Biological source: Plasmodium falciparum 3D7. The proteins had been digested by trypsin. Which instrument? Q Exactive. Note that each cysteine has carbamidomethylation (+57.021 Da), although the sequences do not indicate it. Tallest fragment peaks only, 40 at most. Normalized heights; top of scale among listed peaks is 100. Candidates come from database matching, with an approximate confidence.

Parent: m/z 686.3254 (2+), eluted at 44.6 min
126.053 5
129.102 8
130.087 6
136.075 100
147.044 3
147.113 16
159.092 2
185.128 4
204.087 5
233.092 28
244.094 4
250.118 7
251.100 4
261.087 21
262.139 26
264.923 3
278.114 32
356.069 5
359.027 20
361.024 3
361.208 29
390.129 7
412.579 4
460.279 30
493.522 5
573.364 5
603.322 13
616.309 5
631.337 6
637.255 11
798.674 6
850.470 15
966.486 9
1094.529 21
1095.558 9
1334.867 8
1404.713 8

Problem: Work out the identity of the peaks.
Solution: 147.113 -> y1 | 262.139 -> y2 | 361.208 -> y3 | 460.279 -> y4 | 573.364 -> y5 | 850.470 -> y7 | 1094.529 -> y9 | 278.114 -> b2 | 129.102 -> y1-18 | 130.087 -> y1-17 | 261.087 -> b2-17 | 390.129 -> b3-17 | 250.118 -> a2 | 244.094 -> int NE | 136.075 -> immonium Y

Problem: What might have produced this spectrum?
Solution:
* YNEDYNIVVDK, probability 99%

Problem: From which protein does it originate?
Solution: Multidrug resistance-associated protein 1 (PF3D7_0112200, Q9U0N4), residues 524 to 534.

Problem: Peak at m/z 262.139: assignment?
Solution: The ion observed at m/z 262.139 is y2. It represents the last 2 residues (DK), charge 1+.

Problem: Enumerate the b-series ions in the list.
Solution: b2.